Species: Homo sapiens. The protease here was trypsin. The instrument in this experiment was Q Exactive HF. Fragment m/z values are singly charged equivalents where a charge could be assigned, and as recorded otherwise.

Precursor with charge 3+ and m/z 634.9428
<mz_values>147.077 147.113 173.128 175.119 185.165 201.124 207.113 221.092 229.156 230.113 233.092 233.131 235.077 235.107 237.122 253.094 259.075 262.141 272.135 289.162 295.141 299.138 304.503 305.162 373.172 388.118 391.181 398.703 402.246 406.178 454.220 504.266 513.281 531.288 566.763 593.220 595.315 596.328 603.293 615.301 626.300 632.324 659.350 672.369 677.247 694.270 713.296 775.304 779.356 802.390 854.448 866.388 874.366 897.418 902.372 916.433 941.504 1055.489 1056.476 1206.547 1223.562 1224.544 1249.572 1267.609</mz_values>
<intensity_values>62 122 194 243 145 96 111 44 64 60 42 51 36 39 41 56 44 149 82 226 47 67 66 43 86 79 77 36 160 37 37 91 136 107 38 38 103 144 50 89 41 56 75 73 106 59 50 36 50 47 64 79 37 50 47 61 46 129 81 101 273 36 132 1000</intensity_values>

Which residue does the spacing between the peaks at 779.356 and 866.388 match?
A residue mass of 87.032, that of serine (S), matches the observed gap of 87.032.

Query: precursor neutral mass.
With 1.00728 as the proton mass, (m/z − 1.00728) × 3 = 1901.807 Da.

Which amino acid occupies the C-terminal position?
Lysine (K)

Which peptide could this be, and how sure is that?
VTYNHDGSYSM(ox)QIEDK
Certainty: 99%

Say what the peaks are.
147.113,y1
173.128,a2
201.124,b2
262.141,y2
299.138,b5-H2O^2+
373.172,y3-H2O
391.181,y3
504.266,y4
615.301,b5
632.324,y5
713.296,y12^2+
779.356,y6
802.390,y7-CH4SO
866.388,y7
874.366,b8
902.372,y15^2+